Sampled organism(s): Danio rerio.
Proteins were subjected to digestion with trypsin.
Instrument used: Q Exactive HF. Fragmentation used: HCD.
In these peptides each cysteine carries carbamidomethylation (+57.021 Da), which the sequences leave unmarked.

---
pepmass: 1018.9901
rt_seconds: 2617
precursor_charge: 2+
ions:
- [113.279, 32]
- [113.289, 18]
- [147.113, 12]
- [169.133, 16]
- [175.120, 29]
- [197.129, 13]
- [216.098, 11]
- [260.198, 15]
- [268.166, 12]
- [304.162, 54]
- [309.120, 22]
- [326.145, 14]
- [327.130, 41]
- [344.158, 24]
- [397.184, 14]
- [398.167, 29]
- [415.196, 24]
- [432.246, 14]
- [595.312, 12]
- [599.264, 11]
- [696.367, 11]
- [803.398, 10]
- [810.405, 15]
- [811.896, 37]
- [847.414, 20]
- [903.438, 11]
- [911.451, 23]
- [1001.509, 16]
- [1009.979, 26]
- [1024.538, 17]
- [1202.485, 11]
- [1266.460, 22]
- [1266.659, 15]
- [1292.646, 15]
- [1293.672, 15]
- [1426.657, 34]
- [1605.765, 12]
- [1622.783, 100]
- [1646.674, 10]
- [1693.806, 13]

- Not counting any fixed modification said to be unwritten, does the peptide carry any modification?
  Modifications to report: none.

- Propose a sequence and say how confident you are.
  - QSQAPVCGGQLTNTYGDIK (confident, 99%)

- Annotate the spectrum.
  - 147.113: y1
- 169.133: PV-28 internal
- 197.129: PV internal
- 216.098: b2
- 260.198: y2
- 268.166: APV internal
- 326.145: b3-18
- 327.130: b3-17
- 344.158: b3
- 397.184: b4-18
- 398.167: b4-17
- 415.196: b4
- 432.246: y4
- 595.312: y5
- 599.264: PVCGGQ internal
- 696.367: y6
- 803.398: y15-17^2
- 810.405: y7
- 811.896: y15^2
- 847.414: y16^2
- 911.451: y8
- 1009.979: prec-18^2
- 1024.538: y9
- 1426.657: y13
- 1605.765: b15
- 1622.783: y15
- 1693.806: y16